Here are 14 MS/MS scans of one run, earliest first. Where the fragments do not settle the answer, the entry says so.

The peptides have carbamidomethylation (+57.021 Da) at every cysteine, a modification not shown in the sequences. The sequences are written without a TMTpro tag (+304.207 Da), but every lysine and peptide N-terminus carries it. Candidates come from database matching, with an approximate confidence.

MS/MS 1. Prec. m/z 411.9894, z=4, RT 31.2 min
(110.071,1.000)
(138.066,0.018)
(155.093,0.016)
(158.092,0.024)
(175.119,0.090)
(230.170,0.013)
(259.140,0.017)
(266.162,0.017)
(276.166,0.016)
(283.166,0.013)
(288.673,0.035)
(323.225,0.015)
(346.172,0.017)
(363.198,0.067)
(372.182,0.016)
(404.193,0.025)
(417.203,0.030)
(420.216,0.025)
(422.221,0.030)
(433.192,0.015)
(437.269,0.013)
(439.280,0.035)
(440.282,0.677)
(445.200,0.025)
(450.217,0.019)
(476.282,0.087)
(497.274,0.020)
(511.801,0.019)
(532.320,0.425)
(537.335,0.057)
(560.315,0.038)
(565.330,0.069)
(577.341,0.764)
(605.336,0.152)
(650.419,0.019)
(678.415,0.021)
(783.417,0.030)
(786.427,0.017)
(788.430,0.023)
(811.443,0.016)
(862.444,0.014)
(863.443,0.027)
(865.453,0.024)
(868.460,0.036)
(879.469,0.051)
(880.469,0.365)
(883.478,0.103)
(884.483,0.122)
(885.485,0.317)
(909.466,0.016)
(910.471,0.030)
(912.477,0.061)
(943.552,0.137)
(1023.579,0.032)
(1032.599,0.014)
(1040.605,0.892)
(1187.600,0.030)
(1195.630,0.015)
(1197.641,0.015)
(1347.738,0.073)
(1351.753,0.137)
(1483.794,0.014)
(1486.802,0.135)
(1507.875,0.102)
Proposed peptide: unassigned

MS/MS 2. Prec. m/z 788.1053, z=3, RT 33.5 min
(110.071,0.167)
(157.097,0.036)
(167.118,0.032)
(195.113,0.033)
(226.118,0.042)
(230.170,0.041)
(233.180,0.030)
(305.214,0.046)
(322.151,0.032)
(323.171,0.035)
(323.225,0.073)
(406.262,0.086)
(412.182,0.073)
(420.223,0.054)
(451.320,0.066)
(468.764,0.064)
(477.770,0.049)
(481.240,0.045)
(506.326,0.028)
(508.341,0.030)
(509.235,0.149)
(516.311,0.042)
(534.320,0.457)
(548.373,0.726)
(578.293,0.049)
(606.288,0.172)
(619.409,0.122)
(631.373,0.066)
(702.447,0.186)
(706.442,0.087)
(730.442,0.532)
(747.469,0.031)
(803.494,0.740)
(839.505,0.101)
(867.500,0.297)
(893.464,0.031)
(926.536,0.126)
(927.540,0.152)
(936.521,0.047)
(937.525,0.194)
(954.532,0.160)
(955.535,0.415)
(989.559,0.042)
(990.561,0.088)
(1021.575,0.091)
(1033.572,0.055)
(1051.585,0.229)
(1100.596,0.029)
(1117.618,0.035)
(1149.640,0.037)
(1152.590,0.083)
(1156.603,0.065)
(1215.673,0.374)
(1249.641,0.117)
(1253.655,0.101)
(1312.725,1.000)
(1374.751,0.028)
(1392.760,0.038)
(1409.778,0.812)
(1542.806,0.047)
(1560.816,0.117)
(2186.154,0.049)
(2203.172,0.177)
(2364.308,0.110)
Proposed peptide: unidentified

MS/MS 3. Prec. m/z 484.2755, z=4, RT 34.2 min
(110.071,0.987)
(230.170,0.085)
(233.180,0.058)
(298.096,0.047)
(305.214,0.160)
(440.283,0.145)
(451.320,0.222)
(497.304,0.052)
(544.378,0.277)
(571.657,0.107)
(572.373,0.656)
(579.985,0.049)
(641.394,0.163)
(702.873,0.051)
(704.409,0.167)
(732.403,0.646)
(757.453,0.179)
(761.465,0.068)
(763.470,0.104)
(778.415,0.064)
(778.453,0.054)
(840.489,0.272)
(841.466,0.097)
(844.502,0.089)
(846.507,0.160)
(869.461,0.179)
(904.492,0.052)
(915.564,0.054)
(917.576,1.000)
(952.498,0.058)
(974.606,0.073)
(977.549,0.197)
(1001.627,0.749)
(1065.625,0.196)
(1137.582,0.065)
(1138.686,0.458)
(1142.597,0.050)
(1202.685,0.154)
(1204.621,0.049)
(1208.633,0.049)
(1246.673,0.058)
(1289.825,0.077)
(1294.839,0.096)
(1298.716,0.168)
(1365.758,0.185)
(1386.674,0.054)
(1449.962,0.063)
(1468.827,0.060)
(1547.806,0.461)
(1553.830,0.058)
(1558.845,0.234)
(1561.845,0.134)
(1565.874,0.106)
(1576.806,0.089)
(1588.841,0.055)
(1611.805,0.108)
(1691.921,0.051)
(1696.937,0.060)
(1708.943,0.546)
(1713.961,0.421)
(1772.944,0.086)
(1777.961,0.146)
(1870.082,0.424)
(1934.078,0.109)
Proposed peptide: no reliable match

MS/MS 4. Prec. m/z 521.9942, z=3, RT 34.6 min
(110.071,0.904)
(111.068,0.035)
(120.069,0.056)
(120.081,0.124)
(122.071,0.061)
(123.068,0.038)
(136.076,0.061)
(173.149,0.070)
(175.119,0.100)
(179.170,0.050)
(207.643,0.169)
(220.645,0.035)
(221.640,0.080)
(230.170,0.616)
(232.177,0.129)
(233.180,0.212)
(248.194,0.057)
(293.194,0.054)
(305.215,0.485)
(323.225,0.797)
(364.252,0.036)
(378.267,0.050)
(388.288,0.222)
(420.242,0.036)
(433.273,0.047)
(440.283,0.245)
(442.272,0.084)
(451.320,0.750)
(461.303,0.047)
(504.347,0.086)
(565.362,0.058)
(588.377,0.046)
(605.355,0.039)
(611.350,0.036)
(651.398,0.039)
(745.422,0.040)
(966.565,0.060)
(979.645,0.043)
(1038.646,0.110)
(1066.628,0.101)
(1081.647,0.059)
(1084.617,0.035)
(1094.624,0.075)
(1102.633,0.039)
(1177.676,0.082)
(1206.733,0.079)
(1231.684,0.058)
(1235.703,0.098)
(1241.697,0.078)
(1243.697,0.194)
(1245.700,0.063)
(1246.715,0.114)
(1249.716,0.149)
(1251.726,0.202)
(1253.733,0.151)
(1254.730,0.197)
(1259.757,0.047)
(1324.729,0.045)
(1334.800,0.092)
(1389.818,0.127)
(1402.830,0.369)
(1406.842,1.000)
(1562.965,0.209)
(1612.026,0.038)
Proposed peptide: no confident match

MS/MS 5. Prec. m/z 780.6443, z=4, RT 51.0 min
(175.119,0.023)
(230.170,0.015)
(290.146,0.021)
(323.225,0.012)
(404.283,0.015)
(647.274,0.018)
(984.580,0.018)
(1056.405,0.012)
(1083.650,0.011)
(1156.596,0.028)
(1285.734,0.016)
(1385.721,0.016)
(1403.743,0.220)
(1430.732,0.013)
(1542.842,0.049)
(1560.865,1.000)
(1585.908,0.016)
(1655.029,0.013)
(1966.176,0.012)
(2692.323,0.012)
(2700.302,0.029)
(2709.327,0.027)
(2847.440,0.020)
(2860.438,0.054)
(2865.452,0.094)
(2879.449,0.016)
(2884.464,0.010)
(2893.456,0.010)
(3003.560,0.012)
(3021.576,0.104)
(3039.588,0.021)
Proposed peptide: unidentified

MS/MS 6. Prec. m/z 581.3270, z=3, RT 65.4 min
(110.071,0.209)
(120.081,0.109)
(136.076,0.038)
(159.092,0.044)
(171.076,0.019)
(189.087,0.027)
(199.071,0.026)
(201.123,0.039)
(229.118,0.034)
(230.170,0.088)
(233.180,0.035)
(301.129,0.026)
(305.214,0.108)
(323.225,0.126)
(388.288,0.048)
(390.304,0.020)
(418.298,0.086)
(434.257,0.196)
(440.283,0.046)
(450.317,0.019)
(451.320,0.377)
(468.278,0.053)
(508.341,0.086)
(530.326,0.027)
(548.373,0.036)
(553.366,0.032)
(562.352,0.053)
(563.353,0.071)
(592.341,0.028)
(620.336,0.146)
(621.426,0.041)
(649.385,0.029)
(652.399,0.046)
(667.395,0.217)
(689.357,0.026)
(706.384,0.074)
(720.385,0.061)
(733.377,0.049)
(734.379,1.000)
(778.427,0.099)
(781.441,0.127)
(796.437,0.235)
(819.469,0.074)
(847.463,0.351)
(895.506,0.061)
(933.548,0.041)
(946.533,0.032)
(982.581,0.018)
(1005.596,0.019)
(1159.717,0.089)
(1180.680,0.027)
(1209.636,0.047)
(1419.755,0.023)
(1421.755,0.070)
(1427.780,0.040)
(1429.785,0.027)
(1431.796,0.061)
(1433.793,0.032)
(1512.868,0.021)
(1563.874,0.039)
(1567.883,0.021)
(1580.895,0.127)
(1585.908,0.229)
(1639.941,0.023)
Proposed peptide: EWNIVESEK
P(correct): 0.95
Modifications: only the fixed ones | Formula: C66[13C]14H126N14[15N]4O24 | Residues whose order the peaks leave open: S7-E8
Labelled peaks: imm W at 159.092, internal-VE-28 at 201.123, internal-VE at 229.118, internal-WN at 301.129, intact tag at 305.214, b1 at 434.257, y1 at 451.320, y2-18 at 562.352, a2 at 592.341, b2 at 620.336, y3-18 at 649.385, y3 at 667.395, a3 at 706.384, b3 at 734.379, y4-18 at 778.427, y4 at 796.437, a4 at 819.469, b4 at 847.463, y5 at 895.506, b5 at 946.533

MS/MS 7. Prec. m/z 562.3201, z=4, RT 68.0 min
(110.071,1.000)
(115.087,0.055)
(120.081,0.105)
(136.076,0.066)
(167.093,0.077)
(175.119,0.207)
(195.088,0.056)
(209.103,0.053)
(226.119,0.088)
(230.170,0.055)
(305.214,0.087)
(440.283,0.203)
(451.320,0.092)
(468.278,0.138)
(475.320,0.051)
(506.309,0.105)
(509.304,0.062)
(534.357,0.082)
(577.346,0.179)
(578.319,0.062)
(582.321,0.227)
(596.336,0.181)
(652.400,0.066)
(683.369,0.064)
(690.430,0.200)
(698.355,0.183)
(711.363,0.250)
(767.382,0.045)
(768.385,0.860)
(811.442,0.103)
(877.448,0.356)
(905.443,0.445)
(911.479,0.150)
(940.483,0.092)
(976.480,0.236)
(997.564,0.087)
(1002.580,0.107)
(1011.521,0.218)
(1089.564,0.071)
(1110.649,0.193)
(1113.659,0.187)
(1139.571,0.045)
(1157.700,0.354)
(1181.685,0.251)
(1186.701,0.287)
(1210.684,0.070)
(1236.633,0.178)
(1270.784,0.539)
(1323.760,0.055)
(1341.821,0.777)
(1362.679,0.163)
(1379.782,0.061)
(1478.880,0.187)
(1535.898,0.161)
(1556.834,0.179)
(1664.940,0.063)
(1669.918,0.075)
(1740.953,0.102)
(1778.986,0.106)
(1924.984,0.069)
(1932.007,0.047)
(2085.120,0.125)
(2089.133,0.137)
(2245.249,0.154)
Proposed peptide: no confident match

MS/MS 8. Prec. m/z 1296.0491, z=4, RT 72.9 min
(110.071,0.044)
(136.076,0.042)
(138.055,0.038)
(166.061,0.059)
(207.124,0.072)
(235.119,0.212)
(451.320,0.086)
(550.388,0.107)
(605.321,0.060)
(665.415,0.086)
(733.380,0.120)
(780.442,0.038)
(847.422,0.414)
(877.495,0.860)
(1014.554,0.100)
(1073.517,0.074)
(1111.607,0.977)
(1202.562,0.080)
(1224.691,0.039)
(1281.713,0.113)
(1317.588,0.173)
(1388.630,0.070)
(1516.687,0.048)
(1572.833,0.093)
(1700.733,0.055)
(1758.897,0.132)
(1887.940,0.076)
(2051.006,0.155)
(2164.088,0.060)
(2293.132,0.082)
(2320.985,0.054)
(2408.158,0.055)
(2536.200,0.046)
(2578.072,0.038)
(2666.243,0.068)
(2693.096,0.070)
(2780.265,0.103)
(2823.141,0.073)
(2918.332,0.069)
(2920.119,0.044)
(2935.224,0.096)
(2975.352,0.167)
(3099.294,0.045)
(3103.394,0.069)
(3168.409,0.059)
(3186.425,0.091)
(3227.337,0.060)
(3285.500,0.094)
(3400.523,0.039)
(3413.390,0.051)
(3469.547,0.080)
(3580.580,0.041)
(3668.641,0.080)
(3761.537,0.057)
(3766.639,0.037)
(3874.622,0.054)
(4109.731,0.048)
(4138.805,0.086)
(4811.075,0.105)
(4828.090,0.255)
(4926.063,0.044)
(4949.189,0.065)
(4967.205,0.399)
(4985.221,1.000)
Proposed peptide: unknown

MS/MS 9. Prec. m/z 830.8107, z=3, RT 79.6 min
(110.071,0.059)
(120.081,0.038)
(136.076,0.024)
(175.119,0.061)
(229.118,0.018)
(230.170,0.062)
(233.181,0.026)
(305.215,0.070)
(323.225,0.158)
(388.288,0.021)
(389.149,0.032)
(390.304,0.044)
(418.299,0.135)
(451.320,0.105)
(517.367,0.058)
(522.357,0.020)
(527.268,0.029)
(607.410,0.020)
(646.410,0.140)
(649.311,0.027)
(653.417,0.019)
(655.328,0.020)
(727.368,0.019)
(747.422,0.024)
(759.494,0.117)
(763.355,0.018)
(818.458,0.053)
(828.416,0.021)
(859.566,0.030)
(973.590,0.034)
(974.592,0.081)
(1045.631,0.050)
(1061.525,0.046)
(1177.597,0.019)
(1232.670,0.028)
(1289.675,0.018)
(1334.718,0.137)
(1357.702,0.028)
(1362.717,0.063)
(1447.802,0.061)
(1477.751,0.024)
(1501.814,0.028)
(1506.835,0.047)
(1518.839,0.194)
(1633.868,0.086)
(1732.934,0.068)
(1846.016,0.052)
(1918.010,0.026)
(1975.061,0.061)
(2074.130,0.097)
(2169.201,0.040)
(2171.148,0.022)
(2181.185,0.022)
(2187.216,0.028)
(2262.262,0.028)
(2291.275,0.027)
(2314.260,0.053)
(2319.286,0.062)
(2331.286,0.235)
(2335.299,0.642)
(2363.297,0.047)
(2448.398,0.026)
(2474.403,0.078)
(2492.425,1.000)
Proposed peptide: no peptide assigned

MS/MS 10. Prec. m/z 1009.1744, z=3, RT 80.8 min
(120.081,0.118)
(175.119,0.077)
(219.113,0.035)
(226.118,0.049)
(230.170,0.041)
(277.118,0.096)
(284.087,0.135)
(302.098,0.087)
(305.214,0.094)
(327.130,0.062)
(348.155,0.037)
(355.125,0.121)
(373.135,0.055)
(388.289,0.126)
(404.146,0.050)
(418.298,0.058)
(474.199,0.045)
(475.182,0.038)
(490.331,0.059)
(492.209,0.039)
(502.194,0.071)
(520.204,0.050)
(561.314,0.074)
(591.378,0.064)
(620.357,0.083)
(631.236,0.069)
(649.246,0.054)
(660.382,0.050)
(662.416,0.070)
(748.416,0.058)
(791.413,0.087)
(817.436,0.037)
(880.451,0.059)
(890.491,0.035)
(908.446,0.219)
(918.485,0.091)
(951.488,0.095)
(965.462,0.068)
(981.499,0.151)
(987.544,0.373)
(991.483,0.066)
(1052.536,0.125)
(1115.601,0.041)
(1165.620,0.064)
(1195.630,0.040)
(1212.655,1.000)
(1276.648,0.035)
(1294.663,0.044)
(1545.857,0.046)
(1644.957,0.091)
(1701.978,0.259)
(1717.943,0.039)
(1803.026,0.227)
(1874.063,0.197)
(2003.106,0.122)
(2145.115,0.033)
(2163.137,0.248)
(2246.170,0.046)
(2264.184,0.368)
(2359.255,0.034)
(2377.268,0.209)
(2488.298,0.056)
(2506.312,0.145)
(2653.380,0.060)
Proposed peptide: no confident match

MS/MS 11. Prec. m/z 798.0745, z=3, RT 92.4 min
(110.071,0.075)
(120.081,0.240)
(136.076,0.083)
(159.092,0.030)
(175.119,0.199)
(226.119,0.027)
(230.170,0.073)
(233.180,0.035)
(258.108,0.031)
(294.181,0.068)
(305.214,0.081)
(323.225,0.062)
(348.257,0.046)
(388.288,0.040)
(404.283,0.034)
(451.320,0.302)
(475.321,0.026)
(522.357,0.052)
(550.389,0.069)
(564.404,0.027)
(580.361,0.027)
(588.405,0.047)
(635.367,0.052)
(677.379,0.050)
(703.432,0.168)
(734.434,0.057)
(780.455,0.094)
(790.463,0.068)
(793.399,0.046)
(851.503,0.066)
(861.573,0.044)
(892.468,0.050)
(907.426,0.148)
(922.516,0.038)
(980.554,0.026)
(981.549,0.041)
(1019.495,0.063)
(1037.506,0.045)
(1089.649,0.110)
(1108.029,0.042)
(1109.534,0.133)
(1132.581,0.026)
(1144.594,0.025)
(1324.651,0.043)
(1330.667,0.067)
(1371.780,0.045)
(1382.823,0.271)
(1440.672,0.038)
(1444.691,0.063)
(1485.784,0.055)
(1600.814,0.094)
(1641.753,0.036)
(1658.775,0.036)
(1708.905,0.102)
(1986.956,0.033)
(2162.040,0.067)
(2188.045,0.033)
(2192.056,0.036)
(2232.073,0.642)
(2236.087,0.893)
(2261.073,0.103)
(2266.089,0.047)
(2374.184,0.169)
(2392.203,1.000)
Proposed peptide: no confident match

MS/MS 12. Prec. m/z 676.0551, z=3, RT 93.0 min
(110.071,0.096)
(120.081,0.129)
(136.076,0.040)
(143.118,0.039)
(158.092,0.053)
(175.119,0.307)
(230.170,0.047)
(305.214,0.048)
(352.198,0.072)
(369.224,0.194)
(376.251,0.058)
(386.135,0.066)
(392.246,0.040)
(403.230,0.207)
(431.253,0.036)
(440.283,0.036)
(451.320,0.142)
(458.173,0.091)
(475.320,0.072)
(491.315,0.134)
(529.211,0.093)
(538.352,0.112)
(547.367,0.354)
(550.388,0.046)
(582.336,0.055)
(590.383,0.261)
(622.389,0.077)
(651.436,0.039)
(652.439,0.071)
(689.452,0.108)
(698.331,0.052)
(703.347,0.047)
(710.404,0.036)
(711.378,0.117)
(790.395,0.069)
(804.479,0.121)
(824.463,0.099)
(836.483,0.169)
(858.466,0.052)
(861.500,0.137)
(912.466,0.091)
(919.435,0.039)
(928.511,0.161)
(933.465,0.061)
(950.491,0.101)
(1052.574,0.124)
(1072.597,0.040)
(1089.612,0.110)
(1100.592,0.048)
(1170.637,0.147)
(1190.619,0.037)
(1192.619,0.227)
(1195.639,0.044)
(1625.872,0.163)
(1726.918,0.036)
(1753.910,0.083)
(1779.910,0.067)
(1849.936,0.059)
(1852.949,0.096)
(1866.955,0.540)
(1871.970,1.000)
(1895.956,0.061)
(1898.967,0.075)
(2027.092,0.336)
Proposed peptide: not identified

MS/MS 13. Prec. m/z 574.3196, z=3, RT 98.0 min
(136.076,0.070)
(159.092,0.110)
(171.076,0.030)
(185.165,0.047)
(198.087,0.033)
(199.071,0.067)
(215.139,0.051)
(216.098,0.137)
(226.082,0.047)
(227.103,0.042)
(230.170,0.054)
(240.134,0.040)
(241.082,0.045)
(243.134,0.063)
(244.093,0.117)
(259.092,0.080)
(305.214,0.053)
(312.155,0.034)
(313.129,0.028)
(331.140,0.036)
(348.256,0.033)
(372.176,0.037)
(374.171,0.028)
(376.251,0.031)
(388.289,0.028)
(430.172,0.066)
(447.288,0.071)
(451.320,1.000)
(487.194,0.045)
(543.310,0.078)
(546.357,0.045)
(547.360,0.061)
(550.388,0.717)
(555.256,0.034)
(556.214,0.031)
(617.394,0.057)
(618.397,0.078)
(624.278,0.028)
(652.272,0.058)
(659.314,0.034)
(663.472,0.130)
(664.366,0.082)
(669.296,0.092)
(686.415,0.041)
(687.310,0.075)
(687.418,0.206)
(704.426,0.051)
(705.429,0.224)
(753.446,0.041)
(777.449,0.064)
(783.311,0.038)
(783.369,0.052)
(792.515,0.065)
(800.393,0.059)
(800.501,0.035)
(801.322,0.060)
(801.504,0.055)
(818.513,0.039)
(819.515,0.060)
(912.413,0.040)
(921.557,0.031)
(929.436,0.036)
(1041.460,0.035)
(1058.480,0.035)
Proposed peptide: no reliable match

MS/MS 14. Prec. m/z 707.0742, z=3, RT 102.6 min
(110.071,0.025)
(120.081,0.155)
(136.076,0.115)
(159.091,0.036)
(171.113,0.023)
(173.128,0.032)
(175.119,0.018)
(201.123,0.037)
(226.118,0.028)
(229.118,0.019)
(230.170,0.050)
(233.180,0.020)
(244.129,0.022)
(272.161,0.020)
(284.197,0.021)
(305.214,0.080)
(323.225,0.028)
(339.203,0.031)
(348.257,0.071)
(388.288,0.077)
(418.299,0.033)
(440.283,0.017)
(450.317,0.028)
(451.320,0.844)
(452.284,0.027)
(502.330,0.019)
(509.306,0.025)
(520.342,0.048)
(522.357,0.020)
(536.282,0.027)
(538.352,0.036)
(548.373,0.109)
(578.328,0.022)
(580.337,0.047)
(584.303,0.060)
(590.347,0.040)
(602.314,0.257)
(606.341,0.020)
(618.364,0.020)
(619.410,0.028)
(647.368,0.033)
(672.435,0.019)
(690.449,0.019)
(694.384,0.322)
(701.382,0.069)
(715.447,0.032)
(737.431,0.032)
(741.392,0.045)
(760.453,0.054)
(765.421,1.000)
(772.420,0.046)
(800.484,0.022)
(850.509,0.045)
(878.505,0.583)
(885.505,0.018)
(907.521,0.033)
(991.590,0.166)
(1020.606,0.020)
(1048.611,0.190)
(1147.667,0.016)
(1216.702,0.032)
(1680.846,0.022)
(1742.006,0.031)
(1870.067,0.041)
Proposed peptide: none found

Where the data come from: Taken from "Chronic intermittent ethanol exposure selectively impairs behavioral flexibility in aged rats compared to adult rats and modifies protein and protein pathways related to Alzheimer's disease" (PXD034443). The biological material was derived from Rattus norvegicus. Hippocampus homogenized in 8 M urea/HEPES by sonication, reduced with TCEP, alkylated with iodoacetamide, trypsin digested; TMTpro labelled, fractionated, phosphopeptides enriched for phospho runs; analysed on Q Exactive HF. The sample: material: hippocampus; time: young adult (8 weeks old at start); tmt mix: ethanol gavage and water gavage rats; fraction: 22. Proteins were subjected to digestion with trypsin. Instrument = Q Exactive HF.